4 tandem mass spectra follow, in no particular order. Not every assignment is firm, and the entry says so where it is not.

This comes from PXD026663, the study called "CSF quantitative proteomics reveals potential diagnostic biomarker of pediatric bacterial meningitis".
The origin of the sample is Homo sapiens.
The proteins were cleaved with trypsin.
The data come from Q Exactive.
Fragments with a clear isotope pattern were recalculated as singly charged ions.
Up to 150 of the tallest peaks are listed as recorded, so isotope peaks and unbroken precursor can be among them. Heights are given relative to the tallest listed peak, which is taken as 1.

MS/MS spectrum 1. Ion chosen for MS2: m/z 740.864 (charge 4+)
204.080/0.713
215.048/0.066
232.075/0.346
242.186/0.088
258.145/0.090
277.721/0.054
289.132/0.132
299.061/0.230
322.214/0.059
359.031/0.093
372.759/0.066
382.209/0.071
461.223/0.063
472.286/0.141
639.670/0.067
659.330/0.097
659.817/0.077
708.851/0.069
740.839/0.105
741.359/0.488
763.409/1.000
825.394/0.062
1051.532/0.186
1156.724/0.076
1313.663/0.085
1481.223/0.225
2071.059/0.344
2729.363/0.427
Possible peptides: {"C[Carbamidomethyl]ASGLLC[Carbamidomethyl]QPHSHSLVYVC[Carbamidomethyl]KPTFVGSR": "about even, 60%", "other": "about even, 40%"}
Interpreted peaks:
204.080: a2
232.075: b2
258.145: int. SGL
289.132: int. C[Carbamidomethyl]K
382.209: y7^2+
659.330: int. PHSHSL
763.409: y7
1051.532: y9
1313.663: y11
2071.059: y18
2729.363: y24

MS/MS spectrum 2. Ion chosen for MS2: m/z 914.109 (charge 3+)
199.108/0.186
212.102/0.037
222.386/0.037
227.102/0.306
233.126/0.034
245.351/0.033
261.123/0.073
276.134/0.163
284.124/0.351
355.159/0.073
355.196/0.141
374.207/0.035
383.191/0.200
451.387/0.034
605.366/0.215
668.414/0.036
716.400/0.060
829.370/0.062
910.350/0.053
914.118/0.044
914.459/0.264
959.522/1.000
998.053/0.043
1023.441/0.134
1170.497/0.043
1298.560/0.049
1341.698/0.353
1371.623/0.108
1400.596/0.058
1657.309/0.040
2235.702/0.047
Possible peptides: {"GAGPESEPYIFQTPEGVPEQPTFLK with a sodium ion in place of a proton (+21.982 Da) (unlocalised)": "about even, 40%", "other": "about even, 60%"}
Interpreted peaks:
199.108: int. TP
227.102: int. EP
233.126: int. PY-CO
261.123: int. PY
276.134: int. FQ
284.124: int. PEG
355.159: int. PEQ
374.207: int. PYI
383.191: int. PEGV
605.366: y5
716.400: y6-NH3
910.350: b9
959.522: y8
1023.441: b10
1170.497: b11
1298.560: b12
1341.698: y12

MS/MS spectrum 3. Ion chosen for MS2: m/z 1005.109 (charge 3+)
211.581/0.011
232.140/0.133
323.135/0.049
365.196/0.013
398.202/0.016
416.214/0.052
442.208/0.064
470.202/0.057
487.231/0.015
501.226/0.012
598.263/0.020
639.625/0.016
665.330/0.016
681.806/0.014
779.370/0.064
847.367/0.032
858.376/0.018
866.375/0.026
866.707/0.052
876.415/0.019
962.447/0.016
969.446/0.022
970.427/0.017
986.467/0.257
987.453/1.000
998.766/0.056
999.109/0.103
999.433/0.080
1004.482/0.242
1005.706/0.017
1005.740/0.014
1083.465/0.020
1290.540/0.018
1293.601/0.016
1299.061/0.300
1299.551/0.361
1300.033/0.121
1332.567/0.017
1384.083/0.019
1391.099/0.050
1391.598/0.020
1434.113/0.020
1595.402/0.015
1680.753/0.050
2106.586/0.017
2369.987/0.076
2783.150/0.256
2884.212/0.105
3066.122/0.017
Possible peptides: {"KTGEPEC[Carbamidomethyl]QC[Carbamidomethyl]LEAC[Carbamidomethyl]RPSYVPVC[Carbamidomethyl]GSDGR picked at isotope +1": "highly likely, 90%"}
PTMs: carbamidomethylation on C7, carbamidomethylation on C9, carbamidomethylation on C13 and carbamidomethylation on C21
Formula: C121H194N38O44S4
Calculated mass: 3011.2994 Da
Explained intensity: 32%
From protein: Follistatin-related protein 4 (FSTL4, Q6MZW2)
Interpreted peaks:
232.140: y2
398.202: b4-H2O
416.214: b4
501.226: int. C[Carbamidomethyl]RPS
847.367: y8
998.766: precursor-H2O^3+
999.109: precursor-H2O^3+ 13C
1083.465: b18^2+
1290.540: y22-NH3^2+
1293.601: y12
1299.061: y22^2+
1332.567: b11
1391.099: b24^2+
1391.598: b24^2+ 13C
1434.113: y25-NH3^2+
1680.753: y15
2783.150: y24
2884.212: y25

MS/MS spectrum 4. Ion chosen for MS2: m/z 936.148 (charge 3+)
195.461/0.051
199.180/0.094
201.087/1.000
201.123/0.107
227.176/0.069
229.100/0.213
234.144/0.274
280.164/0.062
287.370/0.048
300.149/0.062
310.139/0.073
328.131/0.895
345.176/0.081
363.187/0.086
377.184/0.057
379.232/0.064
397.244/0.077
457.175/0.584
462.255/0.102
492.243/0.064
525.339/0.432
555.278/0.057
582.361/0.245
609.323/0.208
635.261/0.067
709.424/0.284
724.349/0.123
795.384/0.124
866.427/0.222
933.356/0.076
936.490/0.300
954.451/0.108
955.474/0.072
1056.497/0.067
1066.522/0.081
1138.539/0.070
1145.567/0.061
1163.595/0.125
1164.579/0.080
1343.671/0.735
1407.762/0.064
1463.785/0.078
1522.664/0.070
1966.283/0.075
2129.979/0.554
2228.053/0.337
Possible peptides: {"LLEPH[Carbamidomethyl]C[Carbamidomethyl]FPLSLVPTEFC[Carbamidomethyl]PSPPALK": "less likely, 25%", "LLE[Carbamidomethyl]PHC[Carbamidomethyl]FPLSLVPTEFC[Carbamidomethyl]PSPPALK": "less likely, 10%", "other": "more likely than not, 65%"}
The doubt is over which residue is modified.
Interpreted peaks for the leading candidate:
199.180: a2
227.176: b2
379.232: int. PPAL
397.244: int. SLVP
525.339: y5
709.424: y7
954.451: b7
1145.567: y10
1164.579: b9
1343.671: y12
1463.785: b12